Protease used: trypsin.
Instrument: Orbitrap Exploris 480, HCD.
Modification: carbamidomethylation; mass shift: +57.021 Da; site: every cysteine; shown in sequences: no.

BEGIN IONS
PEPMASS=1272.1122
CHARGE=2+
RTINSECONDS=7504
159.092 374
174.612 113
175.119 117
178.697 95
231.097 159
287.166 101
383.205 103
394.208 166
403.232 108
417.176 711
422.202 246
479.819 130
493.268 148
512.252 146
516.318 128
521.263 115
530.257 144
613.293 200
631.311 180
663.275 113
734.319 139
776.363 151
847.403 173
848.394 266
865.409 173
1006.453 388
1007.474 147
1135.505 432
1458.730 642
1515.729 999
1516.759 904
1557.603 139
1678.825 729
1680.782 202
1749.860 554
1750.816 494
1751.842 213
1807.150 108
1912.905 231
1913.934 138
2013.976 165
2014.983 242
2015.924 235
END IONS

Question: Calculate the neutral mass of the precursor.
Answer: 2542.210 Da, obtained as 2 × (m/z − 1.00728).

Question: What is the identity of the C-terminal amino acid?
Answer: It is arginine (R).

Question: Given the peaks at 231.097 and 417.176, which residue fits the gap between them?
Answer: The peaks are 186.079 apart, matching tryptophan (W) with residue mass 186.079.

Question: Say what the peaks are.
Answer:
  175.119 y1 +R
  403.232 y3 +ID
  516.318 y4 +L
  848.394 y7 +GCD
  1006.453 y9 +SA
  1135.505 y10 +E
  1458.730 y13 +PLL
  1515.729 y14 +G
  1678.825 y15 +Y
  1749.860 y16 +A
  2013.976 y18 +TY
  1007.474 y18²⁺
  231.097 b2 +TE
  417.176 b3 +W
  530.257 b4 +I
  631.311 b5 +T
  865.409 b7 +YA
  1912.905 b17
  512.252 b4-H2O
  613.293 b5-H2O
  776.363 b6-H2O
  847.403 b7-H2O
  159.092 imm(W)
  2014.983 y18 M+1

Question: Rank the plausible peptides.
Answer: TEWITYAYGPLLESAGCDLIDR (secure, 99%)

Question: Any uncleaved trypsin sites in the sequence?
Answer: Zero.

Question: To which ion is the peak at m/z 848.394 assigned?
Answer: The signal at m/z 848.394 corresponds to y7, namely the last 7 residues (GCDLIDR), charge 1+.

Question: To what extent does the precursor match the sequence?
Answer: The calculated m/z comes out at 1272.1098, for an error of +1.9 ppm.

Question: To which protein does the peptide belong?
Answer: Substrate-binding component of ABC transporter (pRL120556, Q1M3Q9, Rhizobium johnstonii), residues 198 to 219 (not unique: other genes encoding it, 14).